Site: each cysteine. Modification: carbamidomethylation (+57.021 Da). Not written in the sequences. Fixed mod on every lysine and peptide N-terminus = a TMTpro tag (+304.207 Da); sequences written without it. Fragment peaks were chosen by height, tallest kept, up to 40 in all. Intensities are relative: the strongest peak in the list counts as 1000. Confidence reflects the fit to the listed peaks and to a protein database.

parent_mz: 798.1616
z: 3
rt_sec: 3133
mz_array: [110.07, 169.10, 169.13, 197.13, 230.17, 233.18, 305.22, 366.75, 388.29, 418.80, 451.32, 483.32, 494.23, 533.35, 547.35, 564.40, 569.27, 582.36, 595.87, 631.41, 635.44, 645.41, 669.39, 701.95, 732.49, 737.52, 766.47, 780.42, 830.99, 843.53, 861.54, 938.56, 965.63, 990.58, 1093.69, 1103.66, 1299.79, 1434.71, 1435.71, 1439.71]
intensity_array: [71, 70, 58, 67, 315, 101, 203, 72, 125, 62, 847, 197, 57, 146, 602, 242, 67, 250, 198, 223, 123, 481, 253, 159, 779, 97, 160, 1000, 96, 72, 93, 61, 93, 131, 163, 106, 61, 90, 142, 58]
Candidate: KVEQPVIEEPALK
Estimated confidence: near certain
Next best: none
Calculated monoisotopic mass: 2391.4559 Da
Share of listed intensity explained: 64%
Backbone bonds with an ion: 12 of 12
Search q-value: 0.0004
Organism: Homo sapiens
What each peak is:
  169.10 internal PA
  169.13 internal PV-CO
  197.13 internal PV
  305.22 cleaved tag
  366.75 y4++
  418.80 b2++
  451.32 y1
  483.32 b3++
  547.35 b4++
  564.40 y2
  595.87 b5++
  635.44 y3
  645.41 b6++
  701.95 b7++
  732.49 y4
  737.52 b1
  766.47 b8++
  830.99 b9++
  843.53 y5-H2O
  861.54 y5
  965.63 b3
  990.58 y6
  1093.69 b4
  1103.66 y7
  1299.79 y9

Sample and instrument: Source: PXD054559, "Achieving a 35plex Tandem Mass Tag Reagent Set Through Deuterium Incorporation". Sampled organism(s): Homo sapiens. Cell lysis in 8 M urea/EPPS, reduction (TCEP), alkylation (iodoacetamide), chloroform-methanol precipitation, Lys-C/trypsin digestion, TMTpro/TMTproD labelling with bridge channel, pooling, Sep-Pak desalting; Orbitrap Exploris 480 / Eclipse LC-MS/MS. Conditions of this sample: material: cells. The protein sample was treated with trypsin for digestion. The technique used to fragment the peptides was HCD.